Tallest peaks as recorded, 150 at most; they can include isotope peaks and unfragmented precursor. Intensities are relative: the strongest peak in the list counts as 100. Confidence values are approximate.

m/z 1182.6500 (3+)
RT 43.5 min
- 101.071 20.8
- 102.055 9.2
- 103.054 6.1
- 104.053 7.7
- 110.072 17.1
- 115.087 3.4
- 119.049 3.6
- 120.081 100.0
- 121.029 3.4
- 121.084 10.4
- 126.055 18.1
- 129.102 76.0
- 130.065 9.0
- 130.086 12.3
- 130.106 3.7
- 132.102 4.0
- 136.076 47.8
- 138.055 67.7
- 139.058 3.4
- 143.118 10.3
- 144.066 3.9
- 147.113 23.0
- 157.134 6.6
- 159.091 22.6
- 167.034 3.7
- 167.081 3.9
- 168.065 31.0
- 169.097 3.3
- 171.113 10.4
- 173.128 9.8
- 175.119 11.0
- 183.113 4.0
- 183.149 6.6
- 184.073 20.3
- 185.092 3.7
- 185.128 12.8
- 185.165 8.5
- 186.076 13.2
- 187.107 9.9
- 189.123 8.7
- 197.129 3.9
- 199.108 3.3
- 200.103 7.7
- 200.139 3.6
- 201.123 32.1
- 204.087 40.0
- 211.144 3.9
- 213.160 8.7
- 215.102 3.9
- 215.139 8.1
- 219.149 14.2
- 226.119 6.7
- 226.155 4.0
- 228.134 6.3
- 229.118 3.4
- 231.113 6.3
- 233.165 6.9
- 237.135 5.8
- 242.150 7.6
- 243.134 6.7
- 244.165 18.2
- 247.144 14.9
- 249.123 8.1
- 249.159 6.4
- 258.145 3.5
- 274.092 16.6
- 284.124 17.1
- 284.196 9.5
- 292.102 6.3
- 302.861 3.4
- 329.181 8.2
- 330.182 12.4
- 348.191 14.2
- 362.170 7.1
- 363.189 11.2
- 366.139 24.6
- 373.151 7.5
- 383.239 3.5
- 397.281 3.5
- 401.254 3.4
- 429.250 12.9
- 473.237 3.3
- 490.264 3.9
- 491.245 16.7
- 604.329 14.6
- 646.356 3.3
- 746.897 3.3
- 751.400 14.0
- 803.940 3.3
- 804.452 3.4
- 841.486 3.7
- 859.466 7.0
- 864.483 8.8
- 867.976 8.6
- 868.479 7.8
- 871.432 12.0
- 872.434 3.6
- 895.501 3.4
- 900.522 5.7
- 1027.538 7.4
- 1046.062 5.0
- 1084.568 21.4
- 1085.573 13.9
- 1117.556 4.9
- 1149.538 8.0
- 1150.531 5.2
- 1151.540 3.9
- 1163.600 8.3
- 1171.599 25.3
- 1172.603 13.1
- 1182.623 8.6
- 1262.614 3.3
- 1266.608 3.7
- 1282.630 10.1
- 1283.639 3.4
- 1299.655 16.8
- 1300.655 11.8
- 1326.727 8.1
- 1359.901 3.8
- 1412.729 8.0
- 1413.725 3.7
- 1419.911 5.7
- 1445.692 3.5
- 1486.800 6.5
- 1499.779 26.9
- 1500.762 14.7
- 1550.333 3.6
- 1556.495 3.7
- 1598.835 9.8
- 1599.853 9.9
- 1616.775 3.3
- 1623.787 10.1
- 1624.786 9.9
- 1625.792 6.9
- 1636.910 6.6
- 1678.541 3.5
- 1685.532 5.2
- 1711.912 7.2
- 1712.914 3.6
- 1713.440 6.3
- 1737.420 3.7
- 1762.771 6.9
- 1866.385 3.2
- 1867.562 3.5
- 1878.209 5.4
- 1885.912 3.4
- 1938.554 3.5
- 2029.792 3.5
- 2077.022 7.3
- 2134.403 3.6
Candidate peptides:
1. FVTVQATFGTQVVEKVVLVSLQSGYLFIQTDK at M+1 | probable
Elemental formula: C165H262N38O48
From protein: Complement C3 (C3, P01024)
Location: 105-136
Protein's organism: Homo sapiens
Residues whose order the peaks leave open: F1-V2, V4-A6, T7-V16, T30-D31
Peak identities: 101.071 (Imm-Q) | 102.055 (Imm-E) | 120.081 (Imm-F) | 121.084 (Imm-F isotope) | 129.102 (y1-H2O) | 130.086 (y1-NH3) | 130.106 (y1-H2O isotope) | 136.076 (Imm-Y) | 147.113 (y1) | 219.149 (a2) | 247.144 (b2) | 329.181 (int TVQ) | 330.182 (b3-H2O) | 348.191 (b3) | 363.189 (y3) | 429.250 (b4-H2O) | 473.237 (y4-H2O) | 490.264 (int FIQT) | 491.245 (y4) | 604.329 (y5) | 646.356 (b6) | 751.400 (y6) | 859.466 (b16-NH3++) | 864.483 (y7) | 867.976 (b16++) | 868.479 (b16++ isotope) | 1027.538 (y8) | 1084.568 (y9) | 1085.573 (y9 isotope) | 1171.599 (y10) | 1172.603 (y10 isotope) | 1282.630 (y11-NH3) | 1283.639 (y11-NH3 isotope) | 1299.655 (y11) | 1300.655 (y11 isotope) | 1412.729 (y12) | 1413.725 (y12 isotope) | 1499.779 (y13) | 1598.835 (y14) | 1711.912 (y15) | 1712.914 (y15 isotope)

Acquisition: In terms of species, the sample is from Homo sapiens. The sample: material: blood plasma; clinical group: obesity; extract: undepleted plasma digest. Cleaved with trypsin. Precursors were fragmented using HCD.